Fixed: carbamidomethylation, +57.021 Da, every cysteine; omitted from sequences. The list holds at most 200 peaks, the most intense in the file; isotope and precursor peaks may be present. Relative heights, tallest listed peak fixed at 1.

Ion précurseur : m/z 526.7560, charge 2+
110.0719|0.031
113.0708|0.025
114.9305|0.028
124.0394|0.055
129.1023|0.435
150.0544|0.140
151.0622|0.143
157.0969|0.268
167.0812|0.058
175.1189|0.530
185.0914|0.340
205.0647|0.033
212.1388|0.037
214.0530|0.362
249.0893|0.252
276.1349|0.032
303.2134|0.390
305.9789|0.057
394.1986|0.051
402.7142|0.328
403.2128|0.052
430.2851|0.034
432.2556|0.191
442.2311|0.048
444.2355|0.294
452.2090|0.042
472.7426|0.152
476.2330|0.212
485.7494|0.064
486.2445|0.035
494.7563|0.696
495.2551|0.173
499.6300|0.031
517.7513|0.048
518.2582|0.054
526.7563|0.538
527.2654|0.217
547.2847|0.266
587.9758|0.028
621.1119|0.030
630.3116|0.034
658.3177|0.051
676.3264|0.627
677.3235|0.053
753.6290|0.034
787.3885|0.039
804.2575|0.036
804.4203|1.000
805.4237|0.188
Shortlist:
1. TM[+15.9949]KEDEKR [almost certain, 99%]
Mods: oxidation on M2; Molecular formula: C41H73N13O17S; Monoisotopic mass: 1051.4968 Da; Precursor mass error: +0.6 ppm; Share of listed intensity explained: 72%; Bonds covered: 7 of 7; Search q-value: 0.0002; Protein's organism: Homo sapiens; Stretches of unproven order: none
Fragment ions: 175.1189 [y1+] | 185.0914 [b2-CH4SO+] | 249.0893 [b2+] | 303.2134 [y2+] | 394.1986 [y6-NH3++] | 402.7142 [y6++] | 403.2128 [y6++ M+1] | 432.2556 [y3+] | 442.2311 [b4-CH4SO+] | 444.2355 [y7-CH4SO++] | 476.2330 [y7++] | 494.7563 [parent-CH4SO++] | 495.2551 [parent-CH4SO++ M+1] | 517.7513 [parent-H2O++] | 526.7563 [parent++] | 547.2847 [y4+] | 658.3177 [y5-H2O+] | 676.3264 [y5+] | 677.3235 [y5+ M+1] | 787.3885 [y6-NH3+] | 804.4203 [y6+] | 805.4237 [y6+ M+1]

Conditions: The sample was prepared from Homo sapiens. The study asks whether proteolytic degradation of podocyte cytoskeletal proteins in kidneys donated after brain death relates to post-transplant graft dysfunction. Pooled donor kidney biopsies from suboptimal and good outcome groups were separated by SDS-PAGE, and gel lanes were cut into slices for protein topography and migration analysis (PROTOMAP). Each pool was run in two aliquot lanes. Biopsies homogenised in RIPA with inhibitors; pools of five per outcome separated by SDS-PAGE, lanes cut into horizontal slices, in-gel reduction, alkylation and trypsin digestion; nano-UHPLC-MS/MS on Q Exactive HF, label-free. Recorded for this sample: run type: fraction series; material: kidney cortex biopsy, pooled; fraction: gel slice 11. Digestion of the proteins employed trypsin. The instrument in this experiment was Q Exactive HF.